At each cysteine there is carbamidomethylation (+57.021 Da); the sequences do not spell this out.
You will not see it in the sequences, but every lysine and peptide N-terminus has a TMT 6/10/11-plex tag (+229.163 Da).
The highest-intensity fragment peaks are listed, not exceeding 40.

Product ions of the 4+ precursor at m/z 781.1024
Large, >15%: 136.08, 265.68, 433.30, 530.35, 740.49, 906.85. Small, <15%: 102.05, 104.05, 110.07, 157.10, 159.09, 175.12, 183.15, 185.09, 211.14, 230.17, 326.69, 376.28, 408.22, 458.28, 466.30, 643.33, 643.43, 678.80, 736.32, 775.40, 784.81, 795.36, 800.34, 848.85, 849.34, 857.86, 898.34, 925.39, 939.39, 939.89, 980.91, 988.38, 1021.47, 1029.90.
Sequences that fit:
  LDSTEMDHS[Phospho]ENEDYTMSSPLPGK	0.99
Molecular formula: C122[13C]8H204N29[15N]2O51PS2 | Monoisotopic mass: 3120.3711 Da | Error: +3.0 ppm | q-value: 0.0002 | Neutral mass: 3120.380 Da
Fragment matches: {"imm E": 102.05, "imm M": 104.05, "imm H": 110.07, "imm Y": 136.08, "SP-CO internal": 157.10, "PL-CO internal": 183.15, "SP internal": 185.09, "PL internal": 211.14, "intact tag": 230.17, "y3^2+": 265.68, "y1": 376.28, "y2": 433.30, "b2": 458.28, "y3": 530.35, "y4": 643.43, "b10-H3PO4^2+": 678.80, "y5": 740.49, "b5": 775.40, "b11^2+": 784.81, "b12-H3PO4^2+": 800.34, "b12^2+": 849.34, "b13-H3PO4^2+": 857.86, "b13-NH3^2+": 898.34, "b13^2+": 906.85, "b14-H3PO4^2+": 939.39, "b14-H3PO4^2+ 13C": 939.89, "b14^2+": 988.38, "b7": 1021.47, "b15-H2O^2+": 1029.90}

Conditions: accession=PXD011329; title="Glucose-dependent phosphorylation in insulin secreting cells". Sample: Rattus norvegicus. The proteins were cleaved with trypsin. The mass spectrometer was LTQ Orbitrap Elite.